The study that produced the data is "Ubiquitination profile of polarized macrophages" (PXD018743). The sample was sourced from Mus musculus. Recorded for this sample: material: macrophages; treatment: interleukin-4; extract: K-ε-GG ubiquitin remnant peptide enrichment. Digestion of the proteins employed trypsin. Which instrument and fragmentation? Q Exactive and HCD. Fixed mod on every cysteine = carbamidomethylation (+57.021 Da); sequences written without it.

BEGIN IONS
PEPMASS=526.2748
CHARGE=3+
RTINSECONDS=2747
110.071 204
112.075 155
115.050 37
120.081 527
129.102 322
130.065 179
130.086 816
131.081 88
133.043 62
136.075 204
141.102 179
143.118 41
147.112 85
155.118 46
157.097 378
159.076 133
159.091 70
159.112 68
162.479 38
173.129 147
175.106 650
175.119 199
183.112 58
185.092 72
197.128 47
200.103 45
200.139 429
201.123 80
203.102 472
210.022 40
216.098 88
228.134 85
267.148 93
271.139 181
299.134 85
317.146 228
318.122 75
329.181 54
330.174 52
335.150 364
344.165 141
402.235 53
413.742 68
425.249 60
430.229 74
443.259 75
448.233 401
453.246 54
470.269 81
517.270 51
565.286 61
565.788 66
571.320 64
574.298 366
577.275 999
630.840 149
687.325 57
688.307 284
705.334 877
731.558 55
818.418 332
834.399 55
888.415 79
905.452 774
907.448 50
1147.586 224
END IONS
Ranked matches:
1) TTNIK[+114.0429]SLQELCR, probability 0.99
Modifications: a diglycine remnant of ubiquitin on K5
Elemental formula: C64H113N21O23S
Calculated monoisotopic mass: 1575.8039 Da
Error: -0.8 ppm
Bond coverage: 10 of 11
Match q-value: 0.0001
Protein: Meiosis regulator and mRNA stability factor 1 (Marf1, Q8BJ34)
Taxon: Mus musculus
Order taken from the database: none
Fragment ions: 577.275 (y4); 705.334 (y5); 905.452 (y7); 175.106 (a2); 203.102 (b2); 200.139 (int(NI-CO)); 448.233 (y3); 574.298 (y8++); 335.150 (y2); 818.418 (y6); 688.307 (y5-NH3); 317.146 (b3); 1147.586 (y8); 175.119 (y1); 630.840 (y9++); 173.129 (int(SL-CO)); 344.165 (y5-H2O++); 216.098 (int(TN)); 228.134 (int(NI)); 299.134 (b3-H2O); 470.269 (int(NIK[+114.0429])); 201.123 (int(SL)); 443.259 (int(IK[+114.0429]S)); 318.122 (y2-NH3); 430.229 (b4); 185.092 (b2-H2O); 565.788 (y8-NH3++); 571.320 (int(TNIK[+114.0429])); 133.043 (immonium C(cam)); 425.249 (int(IK[+114.0429]S-H2O)); 183.112 (int(SL-H2O)); 687.325 (y5-H2O); 329.181 (int(TNI)); 402.235 (a4); 330.174 (int(K[+114.0429]S))